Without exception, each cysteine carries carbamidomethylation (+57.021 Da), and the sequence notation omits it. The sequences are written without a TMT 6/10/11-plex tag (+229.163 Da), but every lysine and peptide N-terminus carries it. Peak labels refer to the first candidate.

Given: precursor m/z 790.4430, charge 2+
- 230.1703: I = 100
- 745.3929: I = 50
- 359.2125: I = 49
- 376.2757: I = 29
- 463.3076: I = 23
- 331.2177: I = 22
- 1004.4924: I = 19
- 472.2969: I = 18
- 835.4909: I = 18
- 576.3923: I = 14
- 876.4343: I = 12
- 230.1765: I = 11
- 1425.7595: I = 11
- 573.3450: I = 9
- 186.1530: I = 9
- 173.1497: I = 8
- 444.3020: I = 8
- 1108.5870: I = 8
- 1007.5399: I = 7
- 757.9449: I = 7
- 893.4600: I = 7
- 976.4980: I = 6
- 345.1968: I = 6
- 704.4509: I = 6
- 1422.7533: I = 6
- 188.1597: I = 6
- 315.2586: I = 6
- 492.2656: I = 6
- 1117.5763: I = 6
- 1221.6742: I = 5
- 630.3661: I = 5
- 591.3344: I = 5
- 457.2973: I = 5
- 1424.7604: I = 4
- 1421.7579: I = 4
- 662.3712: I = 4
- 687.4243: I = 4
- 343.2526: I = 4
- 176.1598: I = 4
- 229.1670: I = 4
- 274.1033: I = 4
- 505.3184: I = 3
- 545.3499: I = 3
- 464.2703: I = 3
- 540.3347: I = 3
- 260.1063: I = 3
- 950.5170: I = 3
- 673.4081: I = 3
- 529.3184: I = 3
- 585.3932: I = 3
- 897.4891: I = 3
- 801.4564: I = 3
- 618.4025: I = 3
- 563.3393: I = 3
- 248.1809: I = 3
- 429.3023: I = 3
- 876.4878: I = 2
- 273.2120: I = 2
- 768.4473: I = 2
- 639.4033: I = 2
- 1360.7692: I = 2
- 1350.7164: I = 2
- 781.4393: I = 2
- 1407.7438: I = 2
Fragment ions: y1+ +K 376.28; y2+ +S 463.31; y3+ +L 576.39; y4+ +Q 704.45; y5+ +M 835.49; y6+ +D 950.52; y7+ +G 1007.54; y8+ +T 1108.59; y9+ +L 1221.67; b1+ +E 359.21; b2+ +L 472.30; b3+ +T 573.35; b4+ +G 630.37; b5+ +D 745.39; b6+ +M 876.43; b7+ +Q 1004.49; b8+ +L 1117.58; y4-NH3+ 687.42; a1+ 331.22; a2+ 444.30; a3+ 545.35; a7+ 976.50; p-H2O++ 781.44; internal-MQ 260.11; internal-TGD 274.10; tag ion 230.17
Best candidate: ELTGDMQLSK, 99%
Precursor error: +1.4 ppm
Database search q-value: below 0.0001
Organism: Homo sapiens
Residues whose order the peaks leave open: none

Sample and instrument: Species sampled: Homo sapiens. The sample: run type: fraction series; material: cells; fraction: 4. The peptides come from proteins digested with trypsin. Instrument: Q Exactive HF (fragmentation by HCD).